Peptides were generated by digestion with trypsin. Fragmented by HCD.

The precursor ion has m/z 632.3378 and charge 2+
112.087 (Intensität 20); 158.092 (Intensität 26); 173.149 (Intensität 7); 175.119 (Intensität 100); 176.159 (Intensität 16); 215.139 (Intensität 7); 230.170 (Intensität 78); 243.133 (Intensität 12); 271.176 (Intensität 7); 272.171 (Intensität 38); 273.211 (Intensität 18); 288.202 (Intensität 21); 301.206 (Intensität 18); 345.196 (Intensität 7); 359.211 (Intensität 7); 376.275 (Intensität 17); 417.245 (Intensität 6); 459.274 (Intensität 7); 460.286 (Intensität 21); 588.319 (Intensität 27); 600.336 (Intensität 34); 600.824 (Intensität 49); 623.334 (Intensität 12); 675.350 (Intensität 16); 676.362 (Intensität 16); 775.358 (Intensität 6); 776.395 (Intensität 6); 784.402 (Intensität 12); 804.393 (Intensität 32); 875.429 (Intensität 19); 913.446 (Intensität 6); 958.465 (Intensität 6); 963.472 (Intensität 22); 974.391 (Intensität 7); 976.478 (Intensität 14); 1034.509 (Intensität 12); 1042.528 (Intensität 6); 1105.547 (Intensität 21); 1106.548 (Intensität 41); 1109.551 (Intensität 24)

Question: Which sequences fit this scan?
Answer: [TMT6plex]-ASAESEATLR
Reliability: 99%

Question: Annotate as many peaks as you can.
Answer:
175.119: y(1)
230.170: whole tag
804.393: b(6)
588.319: b(4)
158.092: y(1)-17
963.472: y(9)
288.202: y(2)
460.286: y(4)
112.087: immonium R-17
875.429: b(7)
301.206: b(1)
273.211: a(1)
676.362: y(6)
675.350: b(5)
976.478: b(8)
623.334: precursor-18(2+)
215.139: TL internal
459.274: b(3)
271.176: y(2)-17
776.395: a(6)
958.465: b(8)-18